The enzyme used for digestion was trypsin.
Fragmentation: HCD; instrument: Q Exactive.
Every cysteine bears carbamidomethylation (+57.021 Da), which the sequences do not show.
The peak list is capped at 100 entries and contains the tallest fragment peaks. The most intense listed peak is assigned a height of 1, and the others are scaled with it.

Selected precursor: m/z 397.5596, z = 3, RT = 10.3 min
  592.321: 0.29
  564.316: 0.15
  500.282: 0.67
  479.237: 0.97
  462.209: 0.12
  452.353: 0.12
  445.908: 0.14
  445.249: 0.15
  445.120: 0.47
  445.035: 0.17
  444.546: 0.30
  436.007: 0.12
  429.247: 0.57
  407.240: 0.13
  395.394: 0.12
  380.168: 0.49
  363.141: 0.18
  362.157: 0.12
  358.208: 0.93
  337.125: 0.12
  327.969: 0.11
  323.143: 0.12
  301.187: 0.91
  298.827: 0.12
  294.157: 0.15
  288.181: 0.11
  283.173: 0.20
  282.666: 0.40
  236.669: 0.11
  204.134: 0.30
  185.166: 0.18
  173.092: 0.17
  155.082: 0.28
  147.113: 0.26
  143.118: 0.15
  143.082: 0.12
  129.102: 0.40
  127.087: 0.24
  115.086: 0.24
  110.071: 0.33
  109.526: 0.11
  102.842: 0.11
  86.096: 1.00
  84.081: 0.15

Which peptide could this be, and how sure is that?
ANHGVIVAAGPGK
Assignment confidence: 99%

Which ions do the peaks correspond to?
  84.081 imm K-NH3
  86.096 imm L/I
  110.071 imm H
  115.086 internal AA-CO
  127.087 internal GP-CO
  129.102 y1-H2O+
  143.082 internal AA
  147.113 y1+
  155.082 internal GP
  204.134 y2+
  294.157 internal HGV
  301.187 y3+
  323.143 b3+
  358.208 y4+
  362.157 b4-H2O+
  363.141 b4-NH3+
  380.168 b4+
  407.240 internal HGVI
  429.247 y5+
  462.209 b5-NH3+
  479.237 b5+
  500.282 y6+
  592.321 b6+

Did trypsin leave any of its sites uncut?
None were missed.

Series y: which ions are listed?
y1, y2, y3, y4, y5 and y6.